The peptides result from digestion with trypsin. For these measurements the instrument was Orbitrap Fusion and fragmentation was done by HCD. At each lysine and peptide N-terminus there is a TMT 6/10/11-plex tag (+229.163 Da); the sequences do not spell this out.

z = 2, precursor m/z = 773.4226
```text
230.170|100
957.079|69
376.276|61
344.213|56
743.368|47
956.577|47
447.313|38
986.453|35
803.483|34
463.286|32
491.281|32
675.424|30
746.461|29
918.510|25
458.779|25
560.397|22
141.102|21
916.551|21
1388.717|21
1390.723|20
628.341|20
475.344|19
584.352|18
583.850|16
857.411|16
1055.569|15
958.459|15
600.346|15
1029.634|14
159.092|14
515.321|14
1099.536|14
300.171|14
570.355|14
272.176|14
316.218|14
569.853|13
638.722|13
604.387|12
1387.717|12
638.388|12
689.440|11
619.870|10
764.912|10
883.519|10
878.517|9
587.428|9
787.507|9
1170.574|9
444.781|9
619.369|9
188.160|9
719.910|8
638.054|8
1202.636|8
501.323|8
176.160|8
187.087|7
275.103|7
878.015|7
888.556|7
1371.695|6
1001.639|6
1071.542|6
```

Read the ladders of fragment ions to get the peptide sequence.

Converting the precursor at m/z 773.4226 (2+) to neutral mass gives 1544.831 Da.

Series: y; read from: C-terminus; start: water plus a proton (19.018):
y1 376.276: +357.258 = K(+229.16)
y2 447.313: +71.037 = A
y3 560.397: +113.084 = L/I
y4 689.440: +129.043 = E
y5 803.483: +114.043 = N
y6 918.510: +115.027 = D
y7 1055.569: +137.059 = H
y8 1202.636: +147.067 = F
Going from the last y ion to the whole peptide (MH+): 343.20 = N with the terminal +229.16

b series, reading in from the N-terminus, initial value a proton (1.007):
b1 344.213: +343.206 = N with the terminal +229.16
b2 491.281: +147.068 = F
b3 628.341: +137.060 = H
b4 743.368: +115.027 = D
b5 857.411: +114.043 = N
b6 986.453: +129.042 = E
b7 1099.536: +113.083 = L/I
b8 1170.574: +71.038 = A
Going from the last b ion to the whole peptide (MH+ minus water): 357.25 = K(+229.16)

The matched peptide is NFHDNEIAK, calculated mass 1544.835 Da. The masses do not tell L from I, so that choice is not read from the ladders.

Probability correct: 0.99
What each peak is: 376.276 y1, 447.313 y2, 560.397 y3, 689.440 y4, 803.483 y5, 918.510 y6, 1055.569 y7, 1202.636 y8, 344.213 b1, 491.281 b2, 628.341 b3, 743.368 b4, 857.411 b5, 986.453 b6, 1099.536 b7, 1170.574 b8, 316.218 a1, 463.286 a2, 600.346 a3, 958.459 a6, 1071.542 a7, 764.912 p-NH3^2, 230.170 whole tag